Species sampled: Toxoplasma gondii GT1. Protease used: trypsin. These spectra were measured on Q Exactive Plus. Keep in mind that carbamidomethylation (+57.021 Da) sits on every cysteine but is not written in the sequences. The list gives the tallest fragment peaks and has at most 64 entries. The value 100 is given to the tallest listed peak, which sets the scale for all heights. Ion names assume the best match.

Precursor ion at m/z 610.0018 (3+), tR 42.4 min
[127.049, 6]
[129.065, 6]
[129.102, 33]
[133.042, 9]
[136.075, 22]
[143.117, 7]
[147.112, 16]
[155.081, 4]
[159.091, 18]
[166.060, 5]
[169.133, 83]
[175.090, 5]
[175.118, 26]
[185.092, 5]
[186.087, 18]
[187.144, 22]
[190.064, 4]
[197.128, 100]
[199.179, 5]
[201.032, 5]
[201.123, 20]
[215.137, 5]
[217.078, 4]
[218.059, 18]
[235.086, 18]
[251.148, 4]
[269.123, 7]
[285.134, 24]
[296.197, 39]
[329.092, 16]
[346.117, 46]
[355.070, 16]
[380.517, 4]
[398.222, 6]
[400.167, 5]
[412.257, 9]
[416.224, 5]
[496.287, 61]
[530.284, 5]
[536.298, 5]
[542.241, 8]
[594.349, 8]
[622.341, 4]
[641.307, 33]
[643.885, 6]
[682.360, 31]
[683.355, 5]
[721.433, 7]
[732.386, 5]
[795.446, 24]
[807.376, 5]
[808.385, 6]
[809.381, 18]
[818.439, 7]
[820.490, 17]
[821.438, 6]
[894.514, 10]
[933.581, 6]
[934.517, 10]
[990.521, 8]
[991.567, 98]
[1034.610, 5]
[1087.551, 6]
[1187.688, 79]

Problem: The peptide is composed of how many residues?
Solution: 16 residues in total.

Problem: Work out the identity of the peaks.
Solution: y1 175.118 | y5 682.360 | y6 795.446 | y7 894.514 | y8 991.567 | y8++ 496.287 | y10 1187.688 | y10++ 594.349 | y11++ 643.885 | b2 218.059 | b3 346.117 | b5 542.241 | b6 641.307 | y4-H2O 536.298 | b3-NH3 329.092 | b15-H2O++ 818.439 | a1 133.042 | a2 190.064 | int. PV-CO 169.133 | int. GQ 186.087 | int. PV 197.128 | int. IH 251.148 | int. PVV 296.197

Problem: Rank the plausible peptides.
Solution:
1. CGQPVVPVPVIQEIHR - 99%

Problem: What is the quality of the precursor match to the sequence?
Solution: The deviation from the calculated m/z of 610.0015 is +0.6 ppm.